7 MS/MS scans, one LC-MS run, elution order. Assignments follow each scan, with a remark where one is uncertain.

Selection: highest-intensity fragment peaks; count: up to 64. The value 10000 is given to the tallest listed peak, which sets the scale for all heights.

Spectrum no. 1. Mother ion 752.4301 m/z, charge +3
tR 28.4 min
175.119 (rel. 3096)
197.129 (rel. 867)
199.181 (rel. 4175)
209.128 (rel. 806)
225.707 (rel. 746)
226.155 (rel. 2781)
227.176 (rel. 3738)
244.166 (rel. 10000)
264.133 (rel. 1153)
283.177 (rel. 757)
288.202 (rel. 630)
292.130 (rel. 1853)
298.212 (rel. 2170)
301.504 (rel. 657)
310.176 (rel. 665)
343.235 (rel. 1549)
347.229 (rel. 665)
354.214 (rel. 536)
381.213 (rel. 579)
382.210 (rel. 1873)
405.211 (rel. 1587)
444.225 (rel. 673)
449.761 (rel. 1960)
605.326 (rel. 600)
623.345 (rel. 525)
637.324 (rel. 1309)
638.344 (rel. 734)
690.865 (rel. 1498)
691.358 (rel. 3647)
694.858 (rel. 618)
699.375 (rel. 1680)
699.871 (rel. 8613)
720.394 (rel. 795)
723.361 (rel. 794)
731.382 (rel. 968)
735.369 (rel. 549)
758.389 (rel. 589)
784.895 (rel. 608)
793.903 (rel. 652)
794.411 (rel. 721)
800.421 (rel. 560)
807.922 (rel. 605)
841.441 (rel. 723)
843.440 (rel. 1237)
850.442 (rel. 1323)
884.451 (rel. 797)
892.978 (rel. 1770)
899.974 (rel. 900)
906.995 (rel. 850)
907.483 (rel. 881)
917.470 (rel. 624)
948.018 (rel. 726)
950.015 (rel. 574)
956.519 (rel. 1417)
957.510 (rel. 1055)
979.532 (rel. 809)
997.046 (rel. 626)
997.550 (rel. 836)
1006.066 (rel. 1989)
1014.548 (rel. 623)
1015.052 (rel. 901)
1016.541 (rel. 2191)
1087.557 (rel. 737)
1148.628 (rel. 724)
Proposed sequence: ILAVAHREQEKADHTIVVPK as its M+1 isotope
How sure: medium
Annotation:
175.119 (rel. 3096) unknown
197.129 (rel. 867) unknown
199.181 (rel. 4175) a2
209.128 (rel. 806) unknown
225.707 (rel. 746) unknown
226.155 (rel. 2781) y2-H2O
227.176 (rel. 3738) b2
244.166 (rel. 10000) y2
264.133 (rel. 1153) unknown
283.177 (rel. 757) unknown
288.202 (rel. 630) unknown
292.130 (rel. 1853) unknown
298.212 (rel. 2170) b3
301.504 (rel. 657) unknown
310.176 (rel. 665) unknown
343.235 (rel. 1549) y3
347.229 (rel. 665) unknown
354.214 (rel. 536) unknown
381.213 (rel. 579) unknown
382.210 (rel. 1873) unknown
405.211 (rel. 1587) unknown
444.225 (rel. 673) unknown
449.761 (rel. 1960) unknown
605.326 (rel. 600) unknown
623.345 (rel. 525) unknown
637.324 (rel. 1309) unknown
638.344 (rel. 734) unknown
690.865 (rel. 1498) unknown
691.358 (rel. 3647) unknown
694.858 (rel. 618) unknown
699.375 (rel. 1680) unknown
699.871 (rel. 8613) unknown
720.394 (rel. 795) unknown
723.361 (rel. 794) unknown
731.382 (rel. 968) b13^2
735.369 (rel. 549) unknown
758.389 (rel. 589) unknown
784.895 (rel. 608) unknown
793.903 (rel. 652) unknown
794.411 (rel. 721) unknown
800.421 (rel. 560) unknown
807.922 (rel. 605) unknown
841.441 (rel. 723) b15-H2O^2
843.440 (rel. 1237) unknown
850.442 (rel. 1323) b15^2
884.451 (rel. 797) unknown
892.978 (rel. 1770) unknown
899.974 (rel. 900) unknown
906.995 (rel. 850) b16^2
907.483 (rel. 881) unknown
917.470 (rel. 624) unknown
948.018 (rel. 726) b17-NH3^2
950.015 (rel. 574) unknown
956.519 (rel. 1417) b17^2
957.510 (rel. 1055) unknown
979.532 (rel. 809) unknown
997.046 (rel. 626) b18-H2O^2
997.550 (rel. 836) b18-NH3^2
1006.066 (rel. 1989) b18^2
1014.548 (rel. 623) y18^2
1015.052 (rel. 901) y18^2+i
1016.541 (rel. 2191) unknown
1087.557 (rel. 737) unknown
1148.628 (rel. 724) unknown

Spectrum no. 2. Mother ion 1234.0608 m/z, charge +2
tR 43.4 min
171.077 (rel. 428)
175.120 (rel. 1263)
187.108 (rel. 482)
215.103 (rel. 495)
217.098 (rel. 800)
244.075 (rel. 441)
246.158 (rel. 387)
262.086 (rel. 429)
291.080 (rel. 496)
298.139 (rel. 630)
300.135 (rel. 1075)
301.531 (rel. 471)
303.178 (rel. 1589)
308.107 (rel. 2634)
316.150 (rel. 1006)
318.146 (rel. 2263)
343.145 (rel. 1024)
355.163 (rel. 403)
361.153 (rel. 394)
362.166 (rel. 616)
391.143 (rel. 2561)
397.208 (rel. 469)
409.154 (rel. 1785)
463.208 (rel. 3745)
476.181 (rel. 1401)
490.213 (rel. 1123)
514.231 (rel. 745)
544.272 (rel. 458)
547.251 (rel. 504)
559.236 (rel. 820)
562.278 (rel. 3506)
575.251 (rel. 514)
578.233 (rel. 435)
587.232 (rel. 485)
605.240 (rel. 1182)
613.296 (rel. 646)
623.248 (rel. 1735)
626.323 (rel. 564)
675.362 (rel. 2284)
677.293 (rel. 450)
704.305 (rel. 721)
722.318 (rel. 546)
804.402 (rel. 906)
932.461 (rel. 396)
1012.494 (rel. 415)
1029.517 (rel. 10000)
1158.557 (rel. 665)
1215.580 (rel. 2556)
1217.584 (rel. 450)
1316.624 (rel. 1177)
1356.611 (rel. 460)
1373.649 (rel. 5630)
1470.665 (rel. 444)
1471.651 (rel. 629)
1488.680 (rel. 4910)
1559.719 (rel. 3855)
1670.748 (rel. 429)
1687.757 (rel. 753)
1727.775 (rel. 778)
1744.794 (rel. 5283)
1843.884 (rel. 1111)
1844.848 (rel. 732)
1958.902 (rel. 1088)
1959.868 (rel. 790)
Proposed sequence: FC(+57.02)TVDVGQAN(+0.98)GTGEPQEIVC(+57.02)GAR as its M+1 isotope
How sure: fairly high
Annotation:
171.077 (rel. 428) unknown
175.120 (rel. 1263) y1
187.108 (rel. 482) int. VD-CO
215.103 (rel. 495) int. VD
217.098 (rel. 800) unknown
244.075 (rel. 441) int. C(+57.02)T-H2O
246.158 (rel. 387) y2
262.086 (rel. 429) int. C(+57.02)T
291.080 (rel. 496) unknown
298.139 (rel. 630) int. TVD-H2O
300.135 (rel. 1075) unknown
301.531 (rel. 471) unknown
303.178 (rel. 1589) y3
308.107 (rel. 2634) b2
316.150 (rel. 1006) int. TVD
318.146 (rel. 2263) unknown
343.145 (rel. 1024) int. C(+57.02)TV-H2O
355.163 (rel. 403) int. EPQ
361.153 (rel. 394) int. C(+57.02)TV
362.166 (rel. 616) unknown
391.143 (rel. 2561) b3-H2O
397.208 (rel. 469) unknown
409.154 (rel. 1785) b3
463.208 (rel. 3745) y4
476.181 (rel. 1401) int. C(+57.02)TVD
490.213 (rel. 1123) b4-H2O
514.231 (rel. 745) unknown
544.272 (rel. 458) unknown
547.251 (rel. 504) unknown
559.236 (rel. 820) unknown
562.278 (rel. 3506) y5
575.251 (rel. 514) unknown
578.233 (rel. 435) unknown
587.232 (rel. 485) unknown
605.240 (rel. 1182) b5-H2O
613.296 (rel. 646) unknown
623.248 (rel. 1735) b5
626.323 (rel. 564) unknown
675.362 (rel. 2284) y6
677.293 (rel. 450) unknown
704.305 (rel. 721) b6-H2O
722.318 (rel. 546) b6
804.402 (rel. 906) y7
932.461 (rel. 396) y8
1012.494 (rel. 415) y9-NH3
1029.517 (rel. 10000) y9
1158.557 (rel. 665) y10
1215.580 (rel. 2556) y11
1217.584 (rel. 450) unknown
1316.624 (rel. 1177) y12
1356.611 (rel. 460) y13-NH3
1373.649 (rel. 5630) y13
1470.665 (rel. 444) y14-H2O
1471.651 (rel. 629) y14-NH3
1488.680 (rel. 4910) y14
1559.719 (rel. 3855) y15
1670.748 (rel. 429) y16-NH3
1687.757 (rel. 753) y16
1727.775 (rel. 778) y17-NH3
1744.794 (rel. 5283) y17
1843.884 (rel. 1111) unknown
1844.848 (rel. 732) unknown
1958.902 (rel. 1088) y19
1959.868 (rel. 790) unknown

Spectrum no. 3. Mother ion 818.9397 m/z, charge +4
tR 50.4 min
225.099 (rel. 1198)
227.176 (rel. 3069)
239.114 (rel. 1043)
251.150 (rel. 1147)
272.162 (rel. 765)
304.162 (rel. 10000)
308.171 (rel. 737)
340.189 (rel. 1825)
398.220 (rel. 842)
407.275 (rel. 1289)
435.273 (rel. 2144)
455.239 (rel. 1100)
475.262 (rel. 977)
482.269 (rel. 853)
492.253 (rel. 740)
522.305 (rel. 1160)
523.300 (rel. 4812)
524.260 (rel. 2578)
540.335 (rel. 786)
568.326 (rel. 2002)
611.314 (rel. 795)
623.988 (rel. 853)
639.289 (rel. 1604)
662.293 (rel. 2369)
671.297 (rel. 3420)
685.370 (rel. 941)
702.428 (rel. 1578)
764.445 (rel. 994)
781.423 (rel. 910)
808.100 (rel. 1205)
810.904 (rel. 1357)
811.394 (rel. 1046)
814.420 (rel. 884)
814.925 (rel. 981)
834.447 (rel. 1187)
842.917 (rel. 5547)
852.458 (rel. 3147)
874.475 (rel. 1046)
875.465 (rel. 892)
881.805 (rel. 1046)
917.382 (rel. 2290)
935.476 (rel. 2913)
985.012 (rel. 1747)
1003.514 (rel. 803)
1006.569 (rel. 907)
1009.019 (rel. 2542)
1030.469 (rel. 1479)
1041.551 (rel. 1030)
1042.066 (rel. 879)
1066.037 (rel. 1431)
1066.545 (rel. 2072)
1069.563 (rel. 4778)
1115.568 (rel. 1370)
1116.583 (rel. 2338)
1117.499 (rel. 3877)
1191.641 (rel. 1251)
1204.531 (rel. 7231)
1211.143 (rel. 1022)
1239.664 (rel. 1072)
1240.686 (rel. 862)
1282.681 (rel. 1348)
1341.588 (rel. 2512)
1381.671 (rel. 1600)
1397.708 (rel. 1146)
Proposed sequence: GTLTHTVAAPIEIVK(+57.02)GEEGVLNVTRPNDER
How sure: low
Annotation:
225.099 (rel. 1198) unknown
227.176 (rel. 3069) unknown
239.114 (rel. 1043) unknown
251.150 (rel. 1147) unknown
272.162 (rel. 765) b3
304.162 (rel. 10000) y2
308.171 (rel. 737) unknown
340.189 (rel. 1825) int. PIE
398.220 (rel. 842) unknown
407.275 (rel. 1289) unknown
435.273 (rel. 2144) unknown
455.239 (rel. 1100) unknown
475.262 (rel. 977) b10^2
482.269 (rel. 853) unknown
492.253 (rel. 740) b5-H2O
522.305 (rel. 1160) unknown
523.300 (rel. 4812) unknown
524.260 (rel. 2578) unknown
540.335 (rel. 786) unknown
568.326 (rel. 2002) unknown
611.314 (rel. 795) b6
623.988 (rel. 853) y16^3
639.289 (rel. 1604) unknown
662.293 (rel. 2369) unknown
671.297 (rel. 3420) unknown
685.370 (rel. 941) y12^2
702.428 (rel. 1578) unknown
764.445 (rel. 994) unknown
781.423 (rel. 910) b8
808.100 (rel. 1205) unknown
810.904 (rel. 1357) unknown
811.394 (rel. 1046) unknown
814.420 (rel. 884) unknown
814.925 (rel. 981) unknown
834.447 (rel. 1187) b9-H2O
842.917 (rel. 5547) y15^2
852.458 (rel. 3147) b9
874.475 (rel. 1046) unknown
875.465 (rel. 892) unknown
881.805 (rel. 1046) unknown
917.382 (rel. 2290) unknown
935.476 (rel. 2913) y16^2
985.012 (rel. 1747) y17^2
1003.514 (rel. 803) unknown
1006.569 (rel. 907) unknown
1009.019 (rel. 2542) unknown
1030.469 (rel. 1479) unknown
1041.551 (rel. 1030) y18^2
1042.066 (rel. 879) unknown
1066.037 (rel. 1431) unknown
1066.545 (rel. 2072) unknown
1069.563 (rel. 4778) unknown
1115.568 (rel. 1370) unknown
1116.583 (rel. 2338) unknown
1117.499 (rel. 3877) unknown
1191.641 (rel. 1251) b12
1204.531 (rel. 7231) unknown
1211.143 (rel. 1022) y21^2
1239.664 (rel. 1072) unknown
1240.686 (rel. 862) unknown
1282.681 (rel. 1348) unknown
1341.588 (rel. 2512) unknown
1381.671 (rel. 1600) unknown
1397.708 (rel. 1146) unknown

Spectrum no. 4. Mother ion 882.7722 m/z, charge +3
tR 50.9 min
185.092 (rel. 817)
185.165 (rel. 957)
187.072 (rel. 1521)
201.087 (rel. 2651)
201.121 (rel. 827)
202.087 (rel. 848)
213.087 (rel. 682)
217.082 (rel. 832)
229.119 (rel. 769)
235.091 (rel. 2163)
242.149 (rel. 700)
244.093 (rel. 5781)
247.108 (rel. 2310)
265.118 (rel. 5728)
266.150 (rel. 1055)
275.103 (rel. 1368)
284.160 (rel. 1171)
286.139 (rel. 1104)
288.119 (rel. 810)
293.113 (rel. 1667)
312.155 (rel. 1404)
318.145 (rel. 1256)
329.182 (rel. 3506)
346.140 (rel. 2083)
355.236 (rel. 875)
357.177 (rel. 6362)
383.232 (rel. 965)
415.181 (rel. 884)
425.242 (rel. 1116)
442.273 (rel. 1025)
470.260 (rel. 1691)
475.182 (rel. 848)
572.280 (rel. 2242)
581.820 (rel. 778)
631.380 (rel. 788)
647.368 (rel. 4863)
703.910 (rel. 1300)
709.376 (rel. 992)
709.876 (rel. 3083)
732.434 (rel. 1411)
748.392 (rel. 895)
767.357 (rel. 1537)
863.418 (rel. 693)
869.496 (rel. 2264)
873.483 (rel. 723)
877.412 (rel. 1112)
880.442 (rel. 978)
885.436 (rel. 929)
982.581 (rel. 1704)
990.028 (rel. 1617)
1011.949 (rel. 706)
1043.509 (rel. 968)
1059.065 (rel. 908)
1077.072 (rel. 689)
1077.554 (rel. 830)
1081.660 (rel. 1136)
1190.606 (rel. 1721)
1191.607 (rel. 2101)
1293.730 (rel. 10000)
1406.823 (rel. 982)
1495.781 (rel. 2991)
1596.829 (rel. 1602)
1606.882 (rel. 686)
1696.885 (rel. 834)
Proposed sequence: EYAESSPSVVTPLNKYIGYEEAAK as its M+1 isotope
How sure: fairly high
Annotation:
185.092 (rel. 817) unknown
185.165 (rel. 957) unknown
187.072 (rel. 1521) unknown
201.087 (rel. 2651) unknown
201.121 (rel. 827) y2-NH3
202.087 (rel. 848) unknown
213.087 (rel. 682) unknown
217.082 (rel. 832) unknown
229.119 (rel. 769) unknown
235.091 (rel. 2163) unknown
242.149 (rel. 700) unknown
244.093 (rel. 5781) unknown
247.108 (rel. 2310) unknown
265.118 (rel. 5728) a2
266.150 (rel. 1055) int. PSV-H2O
275.103 (rel. 1368) b2-H2O
284.160 (rel. 1171) int. PSV
286.139 (rel. 1104) unknown
288.119 (rel. 810) int. AES
293.113 (rel. 1667) b2
312.155 (rel. 1404) unknown
318.145 (rel. 1256) unknown
329.182 (rel. 3506) unknown
346.140 (rel. 2083) b3-H2O
355.236 (rel. 875) unknown
357.177 (rel. 6362) unknown
383.232 (rel. 965) int. PSVV
415.181 (rel. 884) unknown
425.242 (rel. 1116) unknown
442.273 (rel. 1025) unknown
470.260 (rel. 1691) unknown
475.182 (rel. 848) b4-H2O
572.280 (rel. 2242) unknown
581.820 (rel. 778) unknown
631.380 (rel. 788) unknown
647.368 (rel. 4863) unknown
703.910 (rel. 1300) unknown
709.376 (rel. 992) unknown
709.876 (rel. 3083) unknown
732.434 (rel. 1411) unknown
748.392 (rel. 895) y13^2
767.357 (rel. 1537) y7
863.418 (rel. 693) y8-NH3
869.496 (rel. 2264) unknown
873.483 (rel. 723) unknown
877.412 (rel. 1112) unknown
880.442 (rel. 978) y8
885.436 (rel. 929) unknown
982.581 (rel. 1704) unknown
990.028 (rel. 1617) y18^2
1011.949 (rel. 706) unknown
1043.509 (rel. 968) y9
1059.065 (rel. 908) unknown
1077.072 (rel. 689) unknown
1077.554 (rel. 830) unknown
1081.660 (rel. 1136) unknown
1190.606 (rel. 1721) unknown
1191.607 (rel. 2101) unknown
1293.730 (rel. 10000) unknown
1406.823 (rel. 982) unknown
1495.781 (rel. 2991) y13
1596.829 (rel. 1602) y14
1606.882 (rel. 686) unknown
1696.885 (rel. 834) unknown

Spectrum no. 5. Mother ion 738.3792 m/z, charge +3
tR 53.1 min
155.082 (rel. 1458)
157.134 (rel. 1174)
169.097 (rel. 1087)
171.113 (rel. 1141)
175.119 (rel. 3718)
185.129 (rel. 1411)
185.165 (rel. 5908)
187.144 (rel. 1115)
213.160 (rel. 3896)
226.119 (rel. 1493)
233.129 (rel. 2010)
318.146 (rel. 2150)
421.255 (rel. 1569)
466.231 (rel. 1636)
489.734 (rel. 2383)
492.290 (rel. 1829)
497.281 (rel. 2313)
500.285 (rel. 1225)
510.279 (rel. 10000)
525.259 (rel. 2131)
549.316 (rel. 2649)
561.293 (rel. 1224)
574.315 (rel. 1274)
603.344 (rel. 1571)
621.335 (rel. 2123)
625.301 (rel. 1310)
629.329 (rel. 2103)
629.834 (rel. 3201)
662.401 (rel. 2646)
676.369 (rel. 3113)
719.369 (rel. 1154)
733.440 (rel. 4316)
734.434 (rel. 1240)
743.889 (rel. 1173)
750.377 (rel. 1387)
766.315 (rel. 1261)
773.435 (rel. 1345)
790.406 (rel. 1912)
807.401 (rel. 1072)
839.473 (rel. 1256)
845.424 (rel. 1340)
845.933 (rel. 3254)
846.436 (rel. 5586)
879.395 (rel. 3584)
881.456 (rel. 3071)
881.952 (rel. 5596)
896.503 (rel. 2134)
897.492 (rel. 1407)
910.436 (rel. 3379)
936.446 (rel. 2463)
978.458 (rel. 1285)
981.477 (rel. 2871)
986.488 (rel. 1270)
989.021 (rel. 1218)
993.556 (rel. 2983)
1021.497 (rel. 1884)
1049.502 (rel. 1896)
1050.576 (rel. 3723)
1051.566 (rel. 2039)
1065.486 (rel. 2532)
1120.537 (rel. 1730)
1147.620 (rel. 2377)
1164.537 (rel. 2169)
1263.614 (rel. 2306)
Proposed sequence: AIVHAEEGEEPGPYAINFLR as its M+1 isotope
How sure: high
Annotation:
155.082 (rel. 1458) unknown
157.134 (rel. 1174) a2
169.097 (rel. 1087) unknown
171.113 (rel. 1141) unknown
175.119 (rel. 3718) y1
185.129 (rel. 1411) b2
185.165 (rel. 5908) unknown
187.144 (rel. 1115) unknown
213.160 (rel. 3896) unknown
226.119 (rel. 1493) unknown
233.129 (rel. 2010) unknown
318.146 (rel. 2150) int. GPY
421.255 (rel. 1569) b4
466.231 (rel. 1636) unknown
489.734 (rel. 2383) unknown
492.290 (rel. 1829) b5
497.281 (rel. 2313) y8^2
500.285 (rel. 1225) unknown
510.279 (rel. 10000) unknown
525.259 (rel. 2131) unknown
549.316 (rel. 2649) y4
561.293 (rel. 1224) unknown
574.315 (rel. 1274) y10^2
603.344 (rel. 1571) unknown
621.335 (rel. 2123) b6
625.301 (rel. 1310) unknown
629.329 (rel. 2103) unknown
629.834 (rel. 3201) y11-H2O^2
662.401 (rel. 2646) y5
676.369 (rel. 3113) unknown
719.369 (rel. 1154) unknown
733.440 (rel. 4316) y6
734.434 (rel. 1240) unknown
743.889 (rel. 1173) unknown
750.377 (rel. 1387) b7
766.315 (rel. 1261) unknown
773.435 (rel. 1345) unknown
790.406 (rel. 1912) unknown
807.401 (rel. 1072) b8
839.473 (rel. 1256) unknown
845.424 (rel. 1340) unknown
845.933 (rel. 3254) unknown
846.436 (rel. 5586) unknown
879.395 (rel. 3584) unknown
881.456 (rel. 3071) unknown
881.952 (rel. 5596) unknown
896.503 (rel. 2134) y7
897.492 (rel. 1407) unknown
910.436 (rel. 3379) unknown
936.446 (rel. 2463) b9
978.458 (rel. 1285) unknown
981.477 (rel. 2871) unknown
986.488 (rel. 1270) unknown
989.021 (rel. 1218) unknown
993.556 (rel. 2983) y8
1021.497 (rel. 1884) unknown
1049.502 (rel. 1896) unknown
1050.576 (rel. 3723) y9
1051.566 (rel. 2039) unknown
1065.486 (rel. 2532) b10
1120.537 (rel. 1730) unknown
1147.620 (rel. 2377) y10
1164.537 (rel. 2169) unknown
1263.614 (rel. 2306) unknown

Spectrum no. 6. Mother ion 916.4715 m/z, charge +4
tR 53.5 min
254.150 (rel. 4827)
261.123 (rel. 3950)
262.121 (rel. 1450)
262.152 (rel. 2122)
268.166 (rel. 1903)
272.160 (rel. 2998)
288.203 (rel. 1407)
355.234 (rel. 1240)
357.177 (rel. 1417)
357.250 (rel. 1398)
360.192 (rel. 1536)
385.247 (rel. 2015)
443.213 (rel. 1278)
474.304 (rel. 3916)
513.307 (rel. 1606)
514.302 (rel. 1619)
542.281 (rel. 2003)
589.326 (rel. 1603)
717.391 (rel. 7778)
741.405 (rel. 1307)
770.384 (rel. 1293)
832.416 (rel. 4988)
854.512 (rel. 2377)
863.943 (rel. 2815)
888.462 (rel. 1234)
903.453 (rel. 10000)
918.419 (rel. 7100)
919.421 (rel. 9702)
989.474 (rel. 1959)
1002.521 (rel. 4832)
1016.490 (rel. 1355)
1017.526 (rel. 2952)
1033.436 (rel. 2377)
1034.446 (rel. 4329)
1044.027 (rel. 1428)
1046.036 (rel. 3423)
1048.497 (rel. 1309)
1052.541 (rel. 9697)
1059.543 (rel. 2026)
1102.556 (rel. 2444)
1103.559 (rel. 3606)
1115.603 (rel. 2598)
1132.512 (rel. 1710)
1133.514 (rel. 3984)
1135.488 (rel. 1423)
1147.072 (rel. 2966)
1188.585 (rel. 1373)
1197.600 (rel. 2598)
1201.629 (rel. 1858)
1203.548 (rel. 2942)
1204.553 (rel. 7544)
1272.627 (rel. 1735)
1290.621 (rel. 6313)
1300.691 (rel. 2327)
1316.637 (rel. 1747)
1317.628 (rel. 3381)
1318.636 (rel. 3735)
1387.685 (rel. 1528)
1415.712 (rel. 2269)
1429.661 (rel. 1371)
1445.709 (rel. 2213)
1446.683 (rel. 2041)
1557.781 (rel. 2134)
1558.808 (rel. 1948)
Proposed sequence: LEEAVKAFEASDPAVPYVSNKDGQIVADGADVISR as its M+2 isotope
How sure: high
Annotation:
254.150 (rel. 4827) unknown
261.123 (rel. 3950) int. PY
262.121 (rel. 1450) unknown
262.152 (rel. 2122) y2
268.166 (rel. 1903) int. PAV
272.160 (rel. 2998) unknown
288.203 (rel. 1407) unknown
355.234 (rel. 1240) unknown
357.177 (rel. 1417) unknown
357.250 (rel. 1398) unknown
360.192 (rel. 1536) int. VPY
385.247 (rel. 2015) unknown
443.213 (rel. 1278) b4
474.304 (rel. 3916) y4
513.307 (rel. 1606) unknown
514.302 (rel. 1619) unknown
542.281 (rel. 2003) b5
589.326 (rel. 1603) y5
717.391 (rel. 7778) y7
741.405 (rel. 1307) b7
770.384 (rel. 1293) b15-H2O^2
832.416 (rel. 4988) y8
854.512 (rel. 2377) unknown
863.943 (rel. 2815) y17-H2O^2
888.462 (rel. 1234) unknown
903.453 (rel. 10000) y9
918.419 (rel. 7100) unknown
919.421 (rel. 9702) unknown
989.474 (rel. 1959) unknown
1002.521 (rel. 4832) y10
1016.490 (rel. 1355) unknown
1017.526 (rel. 2952) b9
1033.436 (rel. 2377) unknown
1034.446 (rel. 4329) unknown
1044.027 (rel. 1428) y20-NH3^2
1046.036 (rel. 3423) unknown
1048.497 (rel. 1309) unknown
1052.541 (rel. 9697) y20^2
1059.543 (rel. 2026) unknown
1102.556 (rel. 2444) unknown
1103.559 (rel. 3606) unknown
1115.603 (rel. 2598) y11
1132.512 (rel. 1710) unknown
1133.514 (rel. 3984) unknown
1135.488 (rel. 1423) unknown
1147.072 (rel. 2966) unknown
1188.585 (rel. 1373) unknown
1197.600 (rel. 2598) unknown
1201.629 (rel. 1858) unknown
1203.548 (rel. 2942) unknown
1204.553 (rel. 7544) unknown
1272.627 (rel. 1735) unknown
1290.621 (rel. 6313) b12
1300.691 (rel. 2327) y13
1316.637 (rel. 1747) unknown
1317.628 (rel. 3381) unknown
1318.636 (rel. 3735) unknown
1387.685 (rel. 1528) b13
1415.712 (rel. 2269) y14
1429.661 (rel. 1371) unknown
1445.709 (rel. 2213) unknown
1446.683 (rel. 2041) unknown
1557.781 (rel. 2134) b15
1558.808 (rel. 1948) unknown

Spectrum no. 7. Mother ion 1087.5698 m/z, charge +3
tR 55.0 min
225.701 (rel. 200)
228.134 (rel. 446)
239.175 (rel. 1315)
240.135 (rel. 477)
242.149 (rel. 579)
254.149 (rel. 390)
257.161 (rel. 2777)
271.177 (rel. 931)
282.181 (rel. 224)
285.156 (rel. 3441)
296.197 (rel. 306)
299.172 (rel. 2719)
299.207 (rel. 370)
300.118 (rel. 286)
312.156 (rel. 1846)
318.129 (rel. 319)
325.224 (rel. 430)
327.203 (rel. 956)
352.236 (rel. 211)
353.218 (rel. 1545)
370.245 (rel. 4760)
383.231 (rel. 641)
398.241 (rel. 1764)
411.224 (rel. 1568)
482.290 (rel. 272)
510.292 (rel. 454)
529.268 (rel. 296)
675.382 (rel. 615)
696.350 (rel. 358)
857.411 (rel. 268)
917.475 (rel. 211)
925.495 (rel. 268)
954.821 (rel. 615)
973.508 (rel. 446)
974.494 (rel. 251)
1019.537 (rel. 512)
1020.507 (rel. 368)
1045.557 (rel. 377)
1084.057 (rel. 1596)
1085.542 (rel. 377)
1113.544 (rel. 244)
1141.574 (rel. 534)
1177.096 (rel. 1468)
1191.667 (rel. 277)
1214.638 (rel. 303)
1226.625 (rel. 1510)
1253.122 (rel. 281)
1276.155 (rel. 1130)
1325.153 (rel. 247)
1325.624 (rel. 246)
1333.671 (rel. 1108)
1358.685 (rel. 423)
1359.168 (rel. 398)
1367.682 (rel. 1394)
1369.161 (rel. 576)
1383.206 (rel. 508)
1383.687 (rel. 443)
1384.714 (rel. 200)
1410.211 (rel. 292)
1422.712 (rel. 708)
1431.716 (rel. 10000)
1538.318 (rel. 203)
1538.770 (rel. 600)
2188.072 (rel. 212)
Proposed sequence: LAGGVPVDVVADETTGYRVSVEQLEAARTEK as its M+1 isotope
How sure: fairly high
Annotation:
225.701 (rel. 200) unknown
228.134 (rel. 446) unknown
239.175 (rel. 1315) unknown
240.135 (rel. 477) unknown
242.149 (rel. 579) b3
254.149 (rel. 390) int. GVP
257.161 (rel. 2777) unknown
271.177 (rel. 931) a4
282.181 (rel. 224) unknown
285.156 (rel. 3441) int. AGGV
296.197 (rel. 306) int. VPV
299.172 (rel. 2719) b4
299.207 (rel. 370) unknown
300.118 (rel. 286) unknown
312.156 (rel. 1846) int. PVD
318.129 (rel. 319) unknown
325.224 (rel. 430) unknown
327.203 (rel. 956) unknown
352.236 (rel. 211) unknown
353.218 (rel. 1545) int. GVPV
370.245 (rel. 4760) a5
383.231 (rel. 641) unknown
398.241 (rel. 1764) b5
411.224 (rel. 1568) int. VPVD
482.290 (rel. 272) unknown
510.292 (rel. 454) int. PVDVV
529.268 (rel. 296) unknown
675.382 (rel. 615) y6
696.350 (rel. 358) unknown
857.411 (rel. 268) unknown
917.475 (rel. 211) unknown
925.495 (rel. 268) unknown
954.821 (rel. 615) unknown
973.508 (rel. 446) unknown
974.494 (rel. 251) unknown
1019.537 (rel. 512) y18^2
1020.507 (rel. 368) unknown
1045.557 (rel. 377) y9
1084.057 (rel. 1596) y19^2
1085.542 (rel. 377) unknown
1113.544 (rel. 244) unknown
1141.574 (rel. 534) y20^2
1177.096 (rel. 1468) y21^2
1191.667 (rel. 277) unknown
1214.638 (rel. 303) unknown
1226.625 (rel. 1510) y22^2
1253.122 (rel. 281) unknown
1276.155 (rel. 1130) y23^2
1325.153 (rel. 247) y24-NH3^2
1325.624 (rel. 246) unknown
1333.671 (rel. 1108) y24^2
1358.685 (rel. 423) unknown
1359.168 (rel. 398) unknown
1367.682 (rel. 1394) unknown
1369.161 (rel. 576) unknown
1383.206 (rel. 508) y25^2
1383.687 (rel. 443) unknown
1384.714 (rel. 200) unknown
1410.211 (rel. 292) unknown
1422.712 (rel. 708) y26-H2O^2
1431.716 (rel. 10000) y26^2
1538.318 (rel. 203) unknown
1538.770 (rel. 600) unknown
2188.072 (rel. 212) unknown

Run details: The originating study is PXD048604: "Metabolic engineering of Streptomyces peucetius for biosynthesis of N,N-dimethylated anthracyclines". The material is from Streptomyces peucetius subsp. caesius. Peptides were generated by digestion with trypsin. The peptide ions were fragmented by HCD; the mass spectrometer was Q Exactive HF.